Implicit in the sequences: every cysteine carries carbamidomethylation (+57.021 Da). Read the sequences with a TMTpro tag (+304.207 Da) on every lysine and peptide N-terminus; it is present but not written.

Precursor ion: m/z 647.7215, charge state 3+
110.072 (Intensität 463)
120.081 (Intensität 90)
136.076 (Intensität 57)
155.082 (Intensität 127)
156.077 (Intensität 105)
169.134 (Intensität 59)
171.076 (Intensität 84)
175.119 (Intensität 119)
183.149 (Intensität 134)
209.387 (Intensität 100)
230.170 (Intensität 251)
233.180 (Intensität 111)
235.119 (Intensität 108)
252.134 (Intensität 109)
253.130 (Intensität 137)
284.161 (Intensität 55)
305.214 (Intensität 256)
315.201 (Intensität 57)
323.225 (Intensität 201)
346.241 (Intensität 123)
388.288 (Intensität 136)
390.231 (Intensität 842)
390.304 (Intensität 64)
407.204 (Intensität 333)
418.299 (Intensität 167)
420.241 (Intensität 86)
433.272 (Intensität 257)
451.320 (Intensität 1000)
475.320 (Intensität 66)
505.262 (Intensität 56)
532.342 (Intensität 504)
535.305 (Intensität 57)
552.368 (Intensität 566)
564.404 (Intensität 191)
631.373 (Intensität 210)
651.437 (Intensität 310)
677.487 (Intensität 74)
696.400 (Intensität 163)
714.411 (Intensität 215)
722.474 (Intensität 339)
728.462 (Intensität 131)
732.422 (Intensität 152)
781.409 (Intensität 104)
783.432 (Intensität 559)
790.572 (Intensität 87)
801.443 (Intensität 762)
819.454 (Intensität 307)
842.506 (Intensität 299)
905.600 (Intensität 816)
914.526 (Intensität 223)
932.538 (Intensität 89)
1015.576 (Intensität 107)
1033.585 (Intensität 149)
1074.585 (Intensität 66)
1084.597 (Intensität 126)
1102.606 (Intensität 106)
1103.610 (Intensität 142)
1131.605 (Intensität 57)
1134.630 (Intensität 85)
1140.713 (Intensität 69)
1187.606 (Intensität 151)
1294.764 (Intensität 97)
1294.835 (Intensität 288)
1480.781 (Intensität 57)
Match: GAPTTSLTSVAVTK
Confidence: 0.99
PTMs: only the fixed ones; Monoisotopic mass: 1940.1439 Da; Error: -0.7 ppm; Intensity explained: 39%; Bond coverage: 10 of 13; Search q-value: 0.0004; Protein: Alpha-aminoadipic semialdehyde dehydrogenase (ALDH7A1, A0A9F2KV25); Location: 223-236; Taxon: Python bivittatus; Measured neutral mass: 1940.143 Da
Fragment assignments: 451.320 y1 +K; 552.368 y2 +T; 651.437 y3 +V; 722.474 y4 +A; 433.272 b2 +GA; 631.373 b4 +PT; 732.422 b5 +T; 819.454 b6 +S; 932.538 b7 +L; 1033.585 b8 +T; 714.411 b5-H2O; 801.443 b6-H2O; 914.526 b7-H2O; 1015.576 b8-H2O; 1102.606 b9-H2O; 305.214 tag ion; 1103.610 b9-H2O 13C

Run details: The sample is from Python bivittatus. Recorded for this sample: material: heart ventricle tissue; mixed: pooled feeding timepoints (TMT multiplex). The proteins had been digested by trypsin. Measured on Q Exactive HF-X. The software merged each recognised isotope cluster into one peak at charge 1.